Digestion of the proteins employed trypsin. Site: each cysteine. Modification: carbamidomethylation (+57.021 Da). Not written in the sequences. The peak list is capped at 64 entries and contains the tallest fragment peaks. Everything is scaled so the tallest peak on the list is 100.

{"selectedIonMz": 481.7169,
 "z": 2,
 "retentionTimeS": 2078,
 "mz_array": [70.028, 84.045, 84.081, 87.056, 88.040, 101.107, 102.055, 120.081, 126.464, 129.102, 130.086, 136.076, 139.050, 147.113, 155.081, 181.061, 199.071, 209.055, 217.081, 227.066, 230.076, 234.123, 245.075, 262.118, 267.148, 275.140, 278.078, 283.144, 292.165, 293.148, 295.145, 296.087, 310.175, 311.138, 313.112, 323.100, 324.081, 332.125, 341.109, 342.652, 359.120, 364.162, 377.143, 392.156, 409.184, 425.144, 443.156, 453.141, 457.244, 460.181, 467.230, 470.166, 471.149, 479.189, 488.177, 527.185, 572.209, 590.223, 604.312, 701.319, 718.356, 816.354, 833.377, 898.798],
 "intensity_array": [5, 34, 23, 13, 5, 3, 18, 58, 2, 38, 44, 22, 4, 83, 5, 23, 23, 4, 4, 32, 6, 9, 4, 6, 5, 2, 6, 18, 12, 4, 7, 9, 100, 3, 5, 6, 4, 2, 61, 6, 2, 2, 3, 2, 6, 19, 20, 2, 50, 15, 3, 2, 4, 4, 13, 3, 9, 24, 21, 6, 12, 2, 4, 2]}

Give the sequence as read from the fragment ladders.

With m/z 481.7169 and charge 2+, the precursor has a neutral mass of 961.419 Da.

y ladder, starting at 19.018 for water plus a proton, read from the C-terminus:
y1 147.113: +128.095 = K
y2 310.175: +163.062 = Y
y3 457.244: +147.069 = F
y4 604.312: +147.068 = F
y5 718.356: +114.044 = N
y6 833.377: +115.021 = D
Step from the last y ion to MH+: 129.05 = E

b series, read from the N-terminus, beginning at a proton (1.007):
b2 245.075: +244.068 = a gap consistent with D + E
b3 359.120: +114.045 = N

The match is EDNFFYK (calculated mass 961.418 Da).

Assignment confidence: 99%
Fragment matches:
immonium E-H2O	84.045
immonium K-NH3	84.081
immonium N	87.056
immonium D	88.040
immonium K	101.107
a1	102.055
immonium F	120.081
y1-H2O	129.102
y1-NH3	130.086
immonium Y	136.076
y1	147.113
a2	217.081
b2-H2O	227.066
internal-DN	230.076
internal-NF-CO	234.123
b2	245.075
internal-NF	262.118
internal-FF-CO	267.148
internal-FY-CO	283.144
y2-H2O	292.165
y2-NH3	293.148
internal-FF	295.145
y2	310.175
internal-FY	311.138
b3-H2O	341.109
b3	359.120
internal-DNF	377.143
internal-NFF	409.184
y3	457.244
b4-H2O	488.177
y4	604.312
y5	718.356
y6-NH3	816.354
y6	833.377